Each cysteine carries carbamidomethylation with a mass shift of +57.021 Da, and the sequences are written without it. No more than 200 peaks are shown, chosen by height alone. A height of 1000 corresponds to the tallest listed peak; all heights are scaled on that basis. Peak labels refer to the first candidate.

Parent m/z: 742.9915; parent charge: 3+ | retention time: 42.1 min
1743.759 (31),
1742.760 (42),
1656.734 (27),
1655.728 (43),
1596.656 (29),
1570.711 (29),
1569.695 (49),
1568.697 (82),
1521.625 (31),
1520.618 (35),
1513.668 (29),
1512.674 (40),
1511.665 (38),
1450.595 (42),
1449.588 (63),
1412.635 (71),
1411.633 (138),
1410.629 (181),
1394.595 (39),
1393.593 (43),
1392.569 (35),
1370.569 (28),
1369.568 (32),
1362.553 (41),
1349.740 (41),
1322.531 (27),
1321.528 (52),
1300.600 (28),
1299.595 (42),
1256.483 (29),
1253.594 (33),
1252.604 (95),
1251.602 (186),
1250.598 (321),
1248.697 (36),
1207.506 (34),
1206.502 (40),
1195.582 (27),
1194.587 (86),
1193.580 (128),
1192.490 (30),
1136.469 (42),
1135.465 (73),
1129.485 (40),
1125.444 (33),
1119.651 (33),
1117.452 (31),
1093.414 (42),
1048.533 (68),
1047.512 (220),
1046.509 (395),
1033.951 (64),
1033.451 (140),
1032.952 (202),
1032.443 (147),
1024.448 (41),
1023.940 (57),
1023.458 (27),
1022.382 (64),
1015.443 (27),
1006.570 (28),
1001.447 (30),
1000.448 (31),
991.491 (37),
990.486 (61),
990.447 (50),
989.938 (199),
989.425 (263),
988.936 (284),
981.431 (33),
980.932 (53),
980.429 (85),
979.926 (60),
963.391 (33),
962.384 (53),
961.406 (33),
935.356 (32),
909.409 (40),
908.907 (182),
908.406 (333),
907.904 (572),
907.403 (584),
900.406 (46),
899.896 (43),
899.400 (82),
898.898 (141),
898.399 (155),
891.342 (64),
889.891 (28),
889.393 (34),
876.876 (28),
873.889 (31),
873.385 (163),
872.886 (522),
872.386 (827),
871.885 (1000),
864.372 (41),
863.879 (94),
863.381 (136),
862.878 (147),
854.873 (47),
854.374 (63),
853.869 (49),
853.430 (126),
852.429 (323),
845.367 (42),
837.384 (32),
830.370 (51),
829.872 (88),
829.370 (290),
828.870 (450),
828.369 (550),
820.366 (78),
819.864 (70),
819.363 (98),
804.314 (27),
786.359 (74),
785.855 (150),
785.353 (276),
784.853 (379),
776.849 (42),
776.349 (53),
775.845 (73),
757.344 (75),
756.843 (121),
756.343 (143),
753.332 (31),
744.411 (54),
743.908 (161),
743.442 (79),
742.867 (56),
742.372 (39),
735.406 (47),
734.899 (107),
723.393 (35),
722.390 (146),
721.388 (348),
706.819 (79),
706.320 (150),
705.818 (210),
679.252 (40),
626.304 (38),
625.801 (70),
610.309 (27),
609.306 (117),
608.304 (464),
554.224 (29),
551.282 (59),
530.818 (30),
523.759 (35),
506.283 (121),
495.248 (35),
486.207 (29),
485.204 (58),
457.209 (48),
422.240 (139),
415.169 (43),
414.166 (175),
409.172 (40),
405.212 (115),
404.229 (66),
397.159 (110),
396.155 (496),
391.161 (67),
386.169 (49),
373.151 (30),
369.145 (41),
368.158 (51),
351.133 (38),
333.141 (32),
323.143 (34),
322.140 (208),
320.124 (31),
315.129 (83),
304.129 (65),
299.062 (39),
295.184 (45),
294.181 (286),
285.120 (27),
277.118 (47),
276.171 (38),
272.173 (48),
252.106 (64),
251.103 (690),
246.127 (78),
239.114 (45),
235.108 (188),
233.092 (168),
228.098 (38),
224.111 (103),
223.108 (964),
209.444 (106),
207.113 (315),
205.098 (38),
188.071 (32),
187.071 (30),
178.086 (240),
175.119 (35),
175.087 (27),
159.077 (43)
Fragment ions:
294.181  y2 +FK
422.240  y3 +Q
551.282  y4 +E
608.304  y5 +G
721.388  y6 +L
852.429  y7 +M
495.248  y8++ +H
1046.509  y9 +G
523.759  y9++
1193.580  y10 +F
1250.598  y11 +G
625.801  y11++
1410.629  y12 +C
705.818  y12++
1511.665  y13 +T
756.343  y13++
1568.697  y14 +G
784.853  y14++
1655.728  y15 +S
828.369  y15++
1742.760  y16 +S
871.885  y16++
907.403  y17++ +A
988.936  y18++ +Y
1032.443  y19++ +S
251.103  b2 +YS
414.166  b3 +Y
485.204  b4 +A
276.171  y2-H2O
404.229  y3-H2O
405.212  y3-NH3
1393.593  y12-NH3
775.845  y14-H2O++
819.363  y15-H2O++
862.878  y16-H2O++
898.399  y17-H2O++
979.926  y18-H2O++
980.429  y18-NH3++
1023.940  y19-NH3++
233.092  b2-H2O
396.155  b3-H2O
554.224  b5-H2O
223.108  a2
386.169  a3
457.209  a4
159.077  internal AS
187.071  internal GE
205.098  internal GF
207.113  internal YA-CO
235.108  internal YA
304.129  internal SYA-H2O
315.129  internal GEQ
322.140  internal SYA
333.141  internal SSGT
409.172  internal SYAS
224.111  a2 iso1
252.106  b2 iso1
295.184  y2 iso1
323.143  internal SYA iso1
397.159  b3-H2O iso1
415.169  b3 iso1
486.207  b4 iso1
609.306  y5 iso1
610.309  y5 iso2
626.304  y11++ iso1
706.320  y12++ iso1
706.819  y12++ iso2
722.390  y6 iso1
723.393  y6 iso2
756.843  y13++ iso1
757.344  y13++ iso2
776.349  y14-H2O++ iso1
776.849  y14-H2O++ iso2
785.353  y14++ iso1
785.855  y14++ iso2
786.359  y14++ iso3
819.864  y15-H2O++ iso1
820.366  y15-H2O++ iso2
828.870  y15++ iso1
829.370  y15++ iso2
829.872  y15++ iso3
853.430  y7 iso1
863.381  y16-H2O++ iso1
863.879  y16-H2O++ iso2
872.386  y16++ iso1
872.886  y16++ iso2
873.385  y16++ iso3
898.898  y17-H2O++ iso1
899.400  y17-H2O++ iso2
899.896  y17-H2O++ iso3
907.904  y17++ iso1
908.406  y17++ iso2
908.907  y17++ iso3
980.932  y18-NH3++ iso1
981.431  y18-NH3++ iso2
1024.448  y19-NH3++ iso1
1032.952  y19++ iso1
1033.451  y19++ iso2
1033.951  y19++ iso3
1047.512  y9 iso1
1194.587  y10 iso1
1195.582  y10 iso2
1251.602  y11 iso1
1252.604  y11 iso2
1394.595  y12-NH3 iso1
1411.633  y12 iso1
1412.635  y12 iso2
1512.674  y13 iso1
1513.668  y13 iso2
1569.695  y14 iso1
1570.711  y14 iso2
1656.734  y15 iso1
1743.759  y16 iso1
Proposed peptide: YSYASSGTCGFGHMLGEQFK (very high)
Mods: only the fixed ones
Molecular formula: C98H139N25O31S2
Calculated monoisotopic mass: 2225.9510 Da
Matched intensity: 81%
Cleavages seen: 18 of 19
From protein: Probable extra-cytoplasmic solute receptor (H16_A0592, Q0KE31)
Location: 151-170
Protein's organism: Cupriavidus necator

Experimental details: Derived from Cupriavidus necator H16. The study asks how the chemolithoautotroph Cupriavidus necator H16 allocates its proteome across growth conditions. Cells were grown in chemostats limited by fructose, formate, succinate or ammonium, with the dilution (growth) rate raised stepwise from 0.05 to 0.25 per hour. Steady-state proteomes were quantified label-free and used to constrain a resource balance analysis model. Recorded for this sample: strain: H16 (DSM 428); genome: GCA_000009285.2; material: whole cells; setting: chemostat steady state; medium: minimal medium, ammonium limitation (fructose carbon source); dilution rate: 0.20 per hour. Protease used: trypsin. Tandem mass spectra were obtained on Q Exactive HF by means of HCD fragmentation.